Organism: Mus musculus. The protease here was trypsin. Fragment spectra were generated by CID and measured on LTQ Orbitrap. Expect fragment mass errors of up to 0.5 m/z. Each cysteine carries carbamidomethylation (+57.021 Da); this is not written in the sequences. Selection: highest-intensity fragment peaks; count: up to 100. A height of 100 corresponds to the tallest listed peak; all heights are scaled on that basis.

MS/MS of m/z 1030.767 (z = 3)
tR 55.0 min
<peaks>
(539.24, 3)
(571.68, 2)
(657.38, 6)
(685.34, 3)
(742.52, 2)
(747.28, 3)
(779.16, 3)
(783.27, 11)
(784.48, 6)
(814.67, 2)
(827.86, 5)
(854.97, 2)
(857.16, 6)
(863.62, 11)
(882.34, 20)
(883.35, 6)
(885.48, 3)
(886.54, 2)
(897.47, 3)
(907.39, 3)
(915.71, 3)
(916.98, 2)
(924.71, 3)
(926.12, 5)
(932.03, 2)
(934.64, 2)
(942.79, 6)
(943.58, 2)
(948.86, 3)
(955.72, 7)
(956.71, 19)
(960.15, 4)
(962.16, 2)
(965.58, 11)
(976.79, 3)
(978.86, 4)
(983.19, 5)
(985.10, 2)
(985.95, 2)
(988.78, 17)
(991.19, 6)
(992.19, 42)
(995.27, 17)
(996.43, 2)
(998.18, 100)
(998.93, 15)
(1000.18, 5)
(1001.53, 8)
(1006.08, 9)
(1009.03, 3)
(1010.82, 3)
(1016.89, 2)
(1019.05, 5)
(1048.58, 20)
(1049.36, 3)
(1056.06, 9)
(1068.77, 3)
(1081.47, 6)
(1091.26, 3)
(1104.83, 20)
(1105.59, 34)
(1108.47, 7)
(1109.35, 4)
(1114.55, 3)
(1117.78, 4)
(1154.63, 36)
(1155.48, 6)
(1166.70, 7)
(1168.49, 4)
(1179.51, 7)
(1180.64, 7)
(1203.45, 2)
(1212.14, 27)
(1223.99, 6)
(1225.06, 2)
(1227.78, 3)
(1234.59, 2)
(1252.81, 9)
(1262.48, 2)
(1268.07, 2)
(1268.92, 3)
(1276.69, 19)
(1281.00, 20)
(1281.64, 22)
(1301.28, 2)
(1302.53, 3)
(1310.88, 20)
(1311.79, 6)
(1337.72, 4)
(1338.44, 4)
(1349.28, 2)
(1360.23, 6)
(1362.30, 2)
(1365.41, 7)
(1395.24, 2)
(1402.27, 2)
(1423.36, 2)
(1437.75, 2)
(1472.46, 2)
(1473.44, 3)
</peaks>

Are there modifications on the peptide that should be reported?
Yes, modified as follows: phosphorylation on S8 and phosphorylation on S22.

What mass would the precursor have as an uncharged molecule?
The expression (m/z − 1.00728) × 3 evaluates to 3089.279 Da.

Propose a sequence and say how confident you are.
1. VCGHCQDS(ph)PFKEEAWALLVDES(ph)PQK | very strong

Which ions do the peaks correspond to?
y4 at 539.24, y6-98 at 685.34, y6 at 783.27, b7 at 857.16, b14^2 at 863.62, y7 at 882.34, y7 isotope at 883.35, y8-98 at 897.47, b15^2 at 956.71, b16^2 at 992.19, y8 at 995.27, y8 isotope at 996.43, prec-98^3 at 998.18, b17^2 at 1048.58, b18-98^2 at 1056.06, y10-98 at 1081.47, b18^2 at 1104.83, b19^2 at 1154.63, y10 at 1179.51, b20^2 at 1212.14, b21-98^2 at 1227.78, b21^2 at 1276.69, b22-98^2 or y21-17^2 at 1310.88